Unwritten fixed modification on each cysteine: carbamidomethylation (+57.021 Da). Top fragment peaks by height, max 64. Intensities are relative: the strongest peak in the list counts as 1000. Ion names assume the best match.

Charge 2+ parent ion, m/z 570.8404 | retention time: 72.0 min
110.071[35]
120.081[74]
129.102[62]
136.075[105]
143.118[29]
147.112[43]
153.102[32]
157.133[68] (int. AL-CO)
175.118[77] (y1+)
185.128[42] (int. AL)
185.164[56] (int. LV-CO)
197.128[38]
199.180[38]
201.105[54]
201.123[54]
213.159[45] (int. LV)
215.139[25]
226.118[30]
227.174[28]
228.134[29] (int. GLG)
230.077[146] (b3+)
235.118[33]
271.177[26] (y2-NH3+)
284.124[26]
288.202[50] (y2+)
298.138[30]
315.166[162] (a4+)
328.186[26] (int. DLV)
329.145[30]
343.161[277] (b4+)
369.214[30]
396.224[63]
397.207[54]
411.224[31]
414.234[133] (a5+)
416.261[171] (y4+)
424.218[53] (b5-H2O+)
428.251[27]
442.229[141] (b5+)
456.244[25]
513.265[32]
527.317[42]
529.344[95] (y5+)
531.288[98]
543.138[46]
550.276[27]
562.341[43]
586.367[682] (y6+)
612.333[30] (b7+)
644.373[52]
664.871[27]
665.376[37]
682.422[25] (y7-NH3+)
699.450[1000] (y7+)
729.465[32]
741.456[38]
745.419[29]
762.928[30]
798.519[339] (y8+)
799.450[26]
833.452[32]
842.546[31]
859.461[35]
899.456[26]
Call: GGDLVLGLGALR (prob. 99%)
Mods: none; Elemental formula: C50H89N15O15; Theoretical neutral mass: 1139.6663 Da; Intensity explained: 69%; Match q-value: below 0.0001; Source protein: Intermediate conductance calcium-activated potassium channel protein 4 (KCNN4, O15554); Location: 2-13; Organism: Homo sapiens

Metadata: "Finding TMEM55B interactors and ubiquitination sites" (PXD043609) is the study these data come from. Organism: Homo sapiens. The study asks how the lysosomal protein TMEM55B coordinates cellular responses to oxidative stress. GFP-tagged TMEM55B (wild type or the PPXY-motif mutant P66A) was immunoprecipitated from U2OS cells treated with or without sodium arsenite, and the interactors and ubiquitination sites of TMEM55B were identified by mass spectrometry. Recorded for this sample: strain: U2OS; material: cells; genotype: overexpression of TMEM55B-GFP; extract: GFP immunoprecipitation, gel bands. The proteins had been digested by trypsin. These are HCD spectra acquired on Orbitrap Fusion Lumos.